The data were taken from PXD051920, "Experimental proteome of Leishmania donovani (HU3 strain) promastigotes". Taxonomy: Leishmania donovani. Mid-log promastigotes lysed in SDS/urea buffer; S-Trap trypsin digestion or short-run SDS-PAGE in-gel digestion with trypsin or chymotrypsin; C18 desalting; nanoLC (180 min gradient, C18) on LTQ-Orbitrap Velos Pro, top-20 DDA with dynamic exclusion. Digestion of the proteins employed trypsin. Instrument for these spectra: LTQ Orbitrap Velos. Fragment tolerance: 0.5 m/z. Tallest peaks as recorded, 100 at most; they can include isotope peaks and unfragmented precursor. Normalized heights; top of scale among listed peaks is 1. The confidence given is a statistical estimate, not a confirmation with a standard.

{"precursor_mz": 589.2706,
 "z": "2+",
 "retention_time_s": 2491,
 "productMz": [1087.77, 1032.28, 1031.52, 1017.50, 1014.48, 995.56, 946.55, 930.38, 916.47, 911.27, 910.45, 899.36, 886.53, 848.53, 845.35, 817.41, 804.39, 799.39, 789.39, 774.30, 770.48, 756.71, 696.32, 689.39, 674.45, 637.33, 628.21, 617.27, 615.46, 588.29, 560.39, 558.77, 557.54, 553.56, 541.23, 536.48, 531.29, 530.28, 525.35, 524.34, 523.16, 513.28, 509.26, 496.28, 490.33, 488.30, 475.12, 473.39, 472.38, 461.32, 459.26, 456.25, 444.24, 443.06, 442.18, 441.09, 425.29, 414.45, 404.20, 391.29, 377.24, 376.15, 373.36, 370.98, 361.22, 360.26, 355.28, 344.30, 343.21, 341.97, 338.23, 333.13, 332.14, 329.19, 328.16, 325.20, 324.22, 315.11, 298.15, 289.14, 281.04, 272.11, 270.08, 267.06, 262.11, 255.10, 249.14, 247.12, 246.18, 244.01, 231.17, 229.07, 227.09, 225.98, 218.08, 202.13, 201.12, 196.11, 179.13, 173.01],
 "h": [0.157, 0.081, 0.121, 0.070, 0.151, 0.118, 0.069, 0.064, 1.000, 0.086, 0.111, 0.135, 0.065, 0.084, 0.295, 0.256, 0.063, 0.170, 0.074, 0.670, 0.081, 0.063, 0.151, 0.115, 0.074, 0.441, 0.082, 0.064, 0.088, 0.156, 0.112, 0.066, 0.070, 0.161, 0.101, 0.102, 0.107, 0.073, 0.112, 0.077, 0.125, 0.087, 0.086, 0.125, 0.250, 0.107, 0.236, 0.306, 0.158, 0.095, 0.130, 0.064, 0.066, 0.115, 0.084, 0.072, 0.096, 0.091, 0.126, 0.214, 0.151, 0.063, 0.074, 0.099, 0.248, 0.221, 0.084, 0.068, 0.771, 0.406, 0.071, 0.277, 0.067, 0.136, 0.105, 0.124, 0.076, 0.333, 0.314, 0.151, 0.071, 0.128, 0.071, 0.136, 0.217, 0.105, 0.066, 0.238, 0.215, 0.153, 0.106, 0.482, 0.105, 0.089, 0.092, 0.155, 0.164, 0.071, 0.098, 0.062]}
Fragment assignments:
mz,ion
361.22,y3 +VDK
490.33,y4 +E
637.33,y5 +F
774.30,y6 +H
845.35,y7 +A
916.47,y8 +A
1017.50,y9 +T
509.26,y9²⁺
333.13,b3 +C(+57.02)TA
404.20,b4 +A
541.23,b5 +H
817.41,b7 +FE
1031.52,b9 +VD
343.21,y3-H2O
244.01,b2-H2O
315.11,b3-H2O
523.16,b5-H2O
799.39,b7-H2O
376.15,a4
789.39,a7
262.11,b2 or y2
Leading candidate: C(+57.02)TAAHFEVDK
Posterior probability: 0.99
PTMs: carbamidomethylation on C1
Molecular formula: C50H76N14O17S
Source protein: Succinyl-CoA:3-ketoacid-coenzyme A transferase (CGC20_10225, A0A3Q8IMK1)
Neutral mass: 1176.527 Da
Order not fixed by the main ion series: V8-D9